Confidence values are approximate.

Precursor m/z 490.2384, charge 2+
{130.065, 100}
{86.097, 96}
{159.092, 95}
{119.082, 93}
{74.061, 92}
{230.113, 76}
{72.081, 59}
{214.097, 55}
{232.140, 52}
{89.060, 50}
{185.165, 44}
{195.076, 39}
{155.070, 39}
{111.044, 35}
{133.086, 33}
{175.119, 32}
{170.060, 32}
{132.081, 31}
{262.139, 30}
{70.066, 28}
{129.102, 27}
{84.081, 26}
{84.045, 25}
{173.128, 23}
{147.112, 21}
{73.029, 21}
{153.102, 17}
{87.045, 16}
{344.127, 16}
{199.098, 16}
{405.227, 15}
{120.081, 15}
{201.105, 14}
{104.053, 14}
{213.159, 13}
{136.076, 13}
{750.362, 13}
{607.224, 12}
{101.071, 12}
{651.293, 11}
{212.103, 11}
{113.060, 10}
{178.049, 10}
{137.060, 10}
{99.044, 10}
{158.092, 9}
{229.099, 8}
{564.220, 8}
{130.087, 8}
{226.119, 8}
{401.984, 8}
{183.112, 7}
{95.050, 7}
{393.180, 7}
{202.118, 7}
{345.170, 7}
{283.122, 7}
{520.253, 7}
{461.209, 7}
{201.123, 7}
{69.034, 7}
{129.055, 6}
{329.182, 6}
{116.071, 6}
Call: TQVMDMVR (99%)
Chemical formula: C39H70N12O13S2 | Share of listed intensity explained: 24% | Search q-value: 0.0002 | Precursor neutral mass: 978.462 Da
Assignments: 175.12 (y1 +R), 405.23 (y3 +MV), 520.25 (y4 +D), 651.29 (y5 +M), 750.36 (y6 +V), 230.11 (b2 +TQ), 329.18 (b3 +V), 158.09 (y1-NH3), 212.10 (b2-H2O), 74.06 (a1), 202.12 (a2), 72.08 (immonium V), 84.05 (immonium Q-NH3), 101.07 (immonium Q), 104.05 (immonium M)

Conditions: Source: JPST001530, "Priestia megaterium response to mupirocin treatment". The sample is from Priestia megaterium NBRC 15308 = ATCC 14581. Experimental condition: strain: NBRC 15308 (ATCC 14581). The protease here was trypsin. The experiment used Q Exactive as its mass spectrometer.